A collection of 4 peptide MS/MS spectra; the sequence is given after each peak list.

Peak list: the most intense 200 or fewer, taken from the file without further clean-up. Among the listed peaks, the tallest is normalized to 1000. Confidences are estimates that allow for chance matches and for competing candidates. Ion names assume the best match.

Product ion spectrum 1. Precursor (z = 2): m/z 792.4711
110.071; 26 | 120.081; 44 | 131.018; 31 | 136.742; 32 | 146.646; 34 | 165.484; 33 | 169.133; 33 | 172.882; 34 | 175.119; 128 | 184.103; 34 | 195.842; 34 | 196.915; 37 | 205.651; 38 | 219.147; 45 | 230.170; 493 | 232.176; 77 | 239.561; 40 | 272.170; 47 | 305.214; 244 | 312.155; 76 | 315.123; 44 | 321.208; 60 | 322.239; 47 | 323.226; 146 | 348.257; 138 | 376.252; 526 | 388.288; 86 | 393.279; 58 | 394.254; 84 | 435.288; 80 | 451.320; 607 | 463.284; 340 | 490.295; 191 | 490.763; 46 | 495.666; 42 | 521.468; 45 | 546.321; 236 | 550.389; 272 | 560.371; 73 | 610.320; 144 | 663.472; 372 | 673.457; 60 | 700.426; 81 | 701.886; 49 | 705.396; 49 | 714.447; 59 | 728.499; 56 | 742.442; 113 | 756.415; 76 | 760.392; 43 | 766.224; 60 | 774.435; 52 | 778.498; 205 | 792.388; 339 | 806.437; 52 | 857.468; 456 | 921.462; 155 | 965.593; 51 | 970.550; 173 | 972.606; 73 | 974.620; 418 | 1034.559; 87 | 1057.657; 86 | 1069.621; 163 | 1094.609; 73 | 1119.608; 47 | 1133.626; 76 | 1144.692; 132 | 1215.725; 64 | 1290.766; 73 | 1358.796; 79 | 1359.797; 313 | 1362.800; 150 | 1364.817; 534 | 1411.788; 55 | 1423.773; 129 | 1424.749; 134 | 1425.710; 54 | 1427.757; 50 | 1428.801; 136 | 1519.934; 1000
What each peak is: 451.320: y1 +K[TMTpro] | 550.389: y2 +V | 663.472: y3 +I | 778.498: y4 +D | 974.620: y6 +PV | 376.252: b1 +[TMTpro]-A | 463.284: b2 +S | 610.320: b3 +M[Oxidation] | 806.437: b5 +PV | 921.462: b6 +D | 1034.559: b7 +I | 1133.626: b8 +V | 1057.657: y7-64 | 1144.692: y8-64 | 546.321: b3-64 | 742.442: b5-64 | 857.468: b6-64 | 970.550: b7-64 | 1069.621: b8-64 | 348.257: a1 | 435.288: a2 | 312.155: PVD internal | 305.214: cleaved tag
Possible sequences:
  [TMTpro]-ASM[Oxidation]PVDIVK[TMTpro] [confident]
Error: +1.7 ppm; Share of listed intensity explained: 46%; Bonds covered: 7 of 8; Protein match: Mitochondrial 2-oxoglutarate/malate carrier protein (Slc25a11, Q9CR62); Termini: one end was not made by the enzyme; Order not fixed by the main ion series: P4-V5

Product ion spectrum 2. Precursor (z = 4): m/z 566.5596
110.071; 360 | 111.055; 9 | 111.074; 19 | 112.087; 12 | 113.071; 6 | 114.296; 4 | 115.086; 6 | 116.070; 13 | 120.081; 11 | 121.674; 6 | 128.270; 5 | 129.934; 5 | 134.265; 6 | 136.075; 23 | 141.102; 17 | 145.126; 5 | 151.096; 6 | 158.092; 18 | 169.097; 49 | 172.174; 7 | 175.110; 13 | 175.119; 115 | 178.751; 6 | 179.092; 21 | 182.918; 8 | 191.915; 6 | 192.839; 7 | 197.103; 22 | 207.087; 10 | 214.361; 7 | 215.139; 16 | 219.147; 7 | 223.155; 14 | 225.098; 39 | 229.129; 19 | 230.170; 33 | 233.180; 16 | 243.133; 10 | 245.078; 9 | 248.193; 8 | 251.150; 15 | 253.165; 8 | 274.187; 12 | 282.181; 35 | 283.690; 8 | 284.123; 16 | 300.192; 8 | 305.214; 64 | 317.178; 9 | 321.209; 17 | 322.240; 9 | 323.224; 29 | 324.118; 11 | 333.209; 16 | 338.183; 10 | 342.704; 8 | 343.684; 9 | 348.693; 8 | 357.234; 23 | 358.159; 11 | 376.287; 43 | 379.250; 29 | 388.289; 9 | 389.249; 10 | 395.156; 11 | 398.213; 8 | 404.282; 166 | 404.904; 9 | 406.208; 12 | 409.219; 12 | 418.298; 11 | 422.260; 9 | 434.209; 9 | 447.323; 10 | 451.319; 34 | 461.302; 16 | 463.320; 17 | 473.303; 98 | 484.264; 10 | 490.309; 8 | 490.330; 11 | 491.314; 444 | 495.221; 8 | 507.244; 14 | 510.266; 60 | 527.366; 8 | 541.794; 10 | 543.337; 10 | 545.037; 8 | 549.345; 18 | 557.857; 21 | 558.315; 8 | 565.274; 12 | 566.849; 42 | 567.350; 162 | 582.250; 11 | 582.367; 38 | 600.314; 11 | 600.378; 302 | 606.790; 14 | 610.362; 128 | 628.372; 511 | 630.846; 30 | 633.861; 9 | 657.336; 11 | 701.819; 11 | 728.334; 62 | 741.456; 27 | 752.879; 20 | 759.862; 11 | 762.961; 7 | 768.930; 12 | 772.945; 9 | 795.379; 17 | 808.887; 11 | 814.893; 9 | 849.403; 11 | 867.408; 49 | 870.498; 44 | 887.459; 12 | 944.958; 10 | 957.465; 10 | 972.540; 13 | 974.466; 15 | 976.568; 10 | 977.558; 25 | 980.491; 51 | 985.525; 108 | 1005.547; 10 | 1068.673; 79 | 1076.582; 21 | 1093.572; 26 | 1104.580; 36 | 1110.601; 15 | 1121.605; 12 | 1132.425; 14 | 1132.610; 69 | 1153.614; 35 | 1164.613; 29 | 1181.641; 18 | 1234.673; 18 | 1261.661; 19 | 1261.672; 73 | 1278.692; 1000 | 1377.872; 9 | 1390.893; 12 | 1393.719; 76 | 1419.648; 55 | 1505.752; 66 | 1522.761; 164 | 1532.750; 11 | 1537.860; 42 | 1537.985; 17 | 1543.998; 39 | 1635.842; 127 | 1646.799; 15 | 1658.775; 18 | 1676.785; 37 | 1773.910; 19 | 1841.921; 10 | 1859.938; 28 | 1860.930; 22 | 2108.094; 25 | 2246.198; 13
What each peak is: 175.119: y1 +R | 409.219: y3 +YA | 510.266: y4 +T | 728.334: y5 +W[Dioxidation] | 1110.601: y8 +LIR | 1181.641: y9 +A | 1278.692: y10 +P | 1393.719: y11 +D | 1522.761: y12 +E | 1635.842: y13 +I | 1859.938: y15 +SH | 404.282: b1 +[TMTpro]-V | 491.314: b2 +S | 628.372: b3 +H | 741.456: b4 +I | 870.498: b5 +E | 985.525: b6 +D | 541.794: b7^2 +P | 1153.614: b8 +A | 158.092: y1-17 | 229.129: y2-17 | 867.408: y6-17 | 434.209: y6-17^2 | 980.491: y7-17 | 1093.572: y8-17 | 1164.613: y9-17 | 1261.672: y10-17 | 630.846: y10-18^2 | 752.879: y12-18^2 | 1841.921: y15-18 | 473.303: b2-18 | 610.362: b3-18 | 484.264: b6-18^2 | 376.287: a1 | 463.320: a2 | 600.378: a3 | 141.102: PA-28 internal | 169.097: PA internal | 197.103: SH-28 internal | 207.087: SH-18 internal | 215.139: IE-28 internal | 223.155: HI-28 internal | 225.098: SH internal | 243.133: IE internal | 245.078: ED internal | 251.150: HI internal | 282.181: PAL internal | 284.123: DPA internal | 338.183: SHI internal | 358.159: IED internal | 495.221: HIED internal | 110.071: imm(H) | 112.087: imm(R-17) | 136.075: imm(Y) | 305.214: cleaved tag | 111.074: imm(H) 13C | 1860.930: y15 13C
Possible sequences:
  [TMTpro]-VSHIEDPALIRW[Dioxidation]TYAR [fairly confident]
Error: +0.5 ppm; Share of listed intensity explained: 72%; Bonds covered: 12 of 15; Protein match: NADH dehydrogenase [ubiquinone] 1 beta subcomplex subunit 4 (Ndufb4, Q9CQC7); Order not fixed by the main ion series: L9-R11, Y14-A15

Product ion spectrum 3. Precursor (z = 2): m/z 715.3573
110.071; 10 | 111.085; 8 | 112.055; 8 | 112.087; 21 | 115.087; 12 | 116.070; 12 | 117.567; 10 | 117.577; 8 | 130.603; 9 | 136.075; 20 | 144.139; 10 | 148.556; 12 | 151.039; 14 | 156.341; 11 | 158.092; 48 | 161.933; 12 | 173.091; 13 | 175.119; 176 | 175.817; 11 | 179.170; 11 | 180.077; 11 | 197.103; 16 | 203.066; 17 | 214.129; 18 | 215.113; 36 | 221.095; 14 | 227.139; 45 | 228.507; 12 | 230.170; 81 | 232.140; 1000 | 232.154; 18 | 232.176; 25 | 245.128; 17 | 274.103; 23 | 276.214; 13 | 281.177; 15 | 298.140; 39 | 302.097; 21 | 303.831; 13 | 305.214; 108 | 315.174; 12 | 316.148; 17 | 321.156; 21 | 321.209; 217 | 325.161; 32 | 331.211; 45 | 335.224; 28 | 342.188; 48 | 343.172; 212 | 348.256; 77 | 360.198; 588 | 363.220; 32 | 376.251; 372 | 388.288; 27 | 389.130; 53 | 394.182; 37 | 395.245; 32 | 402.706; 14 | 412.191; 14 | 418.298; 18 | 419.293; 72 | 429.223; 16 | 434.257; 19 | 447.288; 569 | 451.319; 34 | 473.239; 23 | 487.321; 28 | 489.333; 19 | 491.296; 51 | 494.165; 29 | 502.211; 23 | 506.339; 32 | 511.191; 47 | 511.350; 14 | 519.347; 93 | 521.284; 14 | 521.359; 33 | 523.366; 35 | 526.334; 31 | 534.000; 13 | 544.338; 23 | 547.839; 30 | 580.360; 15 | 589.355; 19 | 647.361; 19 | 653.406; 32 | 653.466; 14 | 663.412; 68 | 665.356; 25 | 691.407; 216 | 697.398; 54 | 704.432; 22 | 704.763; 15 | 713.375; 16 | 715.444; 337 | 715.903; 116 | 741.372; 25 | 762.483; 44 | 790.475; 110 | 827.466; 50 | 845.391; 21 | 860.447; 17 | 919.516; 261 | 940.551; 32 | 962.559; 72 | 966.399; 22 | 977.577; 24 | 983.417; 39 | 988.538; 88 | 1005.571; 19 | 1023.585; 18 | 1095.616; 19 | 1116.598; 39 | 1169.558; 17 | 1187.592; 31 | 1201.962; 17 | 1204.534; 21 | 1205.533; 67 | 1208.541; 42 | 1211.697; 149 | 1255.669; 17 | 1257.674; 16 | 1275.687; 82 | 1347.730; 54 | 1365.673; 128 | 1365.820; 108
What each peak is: 175.119: y1 +R | 232.140: y2 +G | 360.198: y3 +Q | 376.251: b1 +[+304.2071]-A | 447.288: b2 +A | 544.338: b3 +P | 691.407: b4 +F | 790.475: b5 +V | 919.516: b6 +E | 158.092: y1-17 | 214.129: y2-18 | 215.113: y2-17 | 342.188: y3-18 | 343.172: y3-17 | 526.334: b3-18 | 348.256: a1 | 419.293: a2 | 663.412: a4 | 762.483: a5 | 245.128: PF internal | 473.239: PFVE internal | 112.087: imm(R-17) | 305.214: cleaved tag
Possible sequences:
  [+304.2071]-AAPFVEC[+45.9877]QGR with an M+2 precursor [fairly confident]
Protein match: Collagen alpha-4(IV) chain (Col4a4, Q9QZR9)

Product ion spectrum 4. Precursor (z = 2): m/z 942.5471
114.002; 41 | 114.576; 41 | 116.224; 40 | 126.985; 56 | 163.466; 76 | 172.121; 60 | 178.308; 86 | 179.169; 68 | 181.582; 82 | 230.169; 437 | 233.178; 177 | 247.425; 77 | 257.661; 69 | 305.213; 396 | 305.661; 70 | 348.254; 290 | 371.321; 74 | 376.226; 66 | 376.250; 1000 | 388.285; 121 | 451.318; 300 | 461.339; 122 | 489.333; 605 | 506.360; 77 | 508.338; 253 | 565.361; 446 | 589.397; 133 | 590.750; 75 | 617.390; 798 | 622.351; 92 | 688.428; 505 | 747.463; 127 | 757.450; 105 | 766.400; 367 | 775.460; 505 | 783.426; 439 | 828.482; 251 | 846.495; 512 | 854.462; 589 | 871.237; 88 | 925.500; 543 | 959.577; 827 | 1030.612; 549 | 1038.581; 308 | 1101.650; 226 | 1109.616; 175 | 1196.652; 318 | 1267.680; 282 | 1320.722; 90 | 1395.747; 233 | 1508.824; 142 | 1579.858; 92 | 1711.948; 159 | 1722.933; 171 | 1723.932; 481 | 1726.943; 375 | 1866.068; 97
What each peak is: 451.318: y1 +K[TMTpro] | 508.338: y2 +G | 565.361: y3 +G | 783.426: y4 +W[Dioxidation] | 854.462: y5 +A | 925.500: y6 +A | 1038.581: y7 +L | 1109.616: y8 +A | 1196.652: y9 +S | 1267.680: y10 +A | 1395.747: y11 +Q | 1508.824: y12 +L | 376.250: b1 +[TMTpro]-A | 489.333: b2 +L | 617.390: b3 +Q | 688.428: b4 +A | 775.460: b5 +S | 846.495: b6 +A | 959.577: b7 +L | 1030.612: b8 +A | 1101.650: b9 +A | 766.400: y4-17 | 757.450: b5-18 | 828.482: b6-18 | 348.254: a1 | 461.339: a2 | 589.397: a3 | 747.463: a5 | 305.213: cleaved tag
Possible sequences:
  [TMTpro]-ALQASALAAW[Dioxidation]GGK[TMTpro] [fairly confident]
Error: +1.8 ppm; Share of listed intensity explained: 77%; Bonds covered: 12 of 12; Protein match: Fructose-bisphosphate aldolase B (Aldob, Q91Y97); Order not fixed by the main ion series: none

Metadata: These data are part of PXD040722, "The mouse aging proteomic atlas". Organism: Mus musculus. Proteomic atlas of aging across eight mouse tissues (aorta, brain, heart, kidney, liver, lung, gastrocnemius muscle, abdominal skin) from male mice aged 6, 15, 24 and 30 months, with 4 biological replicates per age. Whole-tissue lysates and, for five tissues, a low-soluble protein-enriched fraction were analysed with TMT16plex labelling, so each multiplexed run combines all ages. The sample: strain: C57BL/6J; genotype: wild type; mixed in run: ages 6, 15, 24 and 30 months. The proteins were cleaved with trypsin. The mass spectrometer used for acquisition was Orbitrap Fusion Lumos.